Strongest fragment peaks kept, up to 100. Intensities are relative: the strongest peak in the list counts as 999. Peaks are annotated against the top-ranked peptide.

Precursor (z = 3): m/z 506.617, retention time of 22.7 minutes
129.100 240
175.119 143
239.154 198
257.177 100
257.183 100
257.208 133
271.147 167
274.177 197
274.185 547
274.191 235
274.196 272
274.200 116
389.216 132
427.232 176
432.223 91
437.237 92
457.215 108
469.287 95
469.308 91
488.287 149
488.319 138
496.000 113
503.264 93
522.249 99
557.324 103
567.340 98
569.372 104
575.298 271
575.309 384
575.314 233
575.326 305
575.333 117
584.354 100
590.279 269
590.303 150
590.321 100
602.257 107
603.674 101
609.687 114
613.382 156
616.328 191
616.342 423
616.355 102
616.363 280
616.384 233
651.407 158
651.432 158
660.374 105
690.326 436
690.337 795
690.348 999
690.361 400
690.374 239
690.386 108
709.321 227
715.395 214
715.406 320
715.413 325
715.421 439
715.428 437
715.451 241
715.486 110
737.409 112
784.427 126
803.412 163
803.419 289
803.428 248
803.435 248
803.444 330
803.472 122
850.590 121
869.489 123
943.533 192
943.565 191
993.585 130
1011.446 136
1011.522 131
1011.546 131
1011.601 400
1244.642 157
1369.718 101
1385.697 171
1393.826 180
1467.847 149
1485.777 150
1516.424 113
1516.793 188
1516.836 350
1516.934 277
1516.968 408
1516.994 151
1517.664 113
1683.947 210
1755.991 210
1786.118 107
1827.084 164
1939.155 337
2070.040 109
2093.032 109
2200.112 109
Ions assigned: 175.119 = y1 | 274.185 = y2 | 389.216 = y3 | 575.314 = y5 | 690.337 = y6 | 803.428 = y7 | 488.287 = b4 | 616.355 = b6 | 715.421 = b7 | 943.533 = b9 | 1244.642 = b12
Hits: {"M(+15.99)KVLAGVLDSVDVR": 0.99}
Modifications: oxidation on M1
Explained intensity: 15%
Bonds covered: 8 of 13
Protein's organism: Homo sapiens
Residues the ladder does not order: M1-L4, A5-G6, S10-V11

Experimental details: The sample derives from Homo sapiens. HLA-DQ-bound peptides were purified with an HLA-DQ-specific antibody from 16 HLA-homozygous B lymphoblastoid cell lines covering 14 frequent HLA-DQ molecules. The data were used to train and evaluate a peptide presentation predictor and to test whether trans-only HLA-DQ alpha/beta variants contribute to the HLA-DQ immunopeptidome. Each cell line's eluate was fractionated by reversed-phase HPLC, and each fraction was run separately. Conditions of this sample: run type: fraction series; strain: IHW09063; material: HLA-homozygous B lymphoblastoid cells; medium: RPMI with 15% fetal bovine serum and sodium pyruvate; extract: HLA-DQ-bound peptides (SPVL3 antibody affinity eluate); fraction: RP-HPLC fraction 23. Protease digestion: not performed. Analysis was carried out on TripleTOF 5600.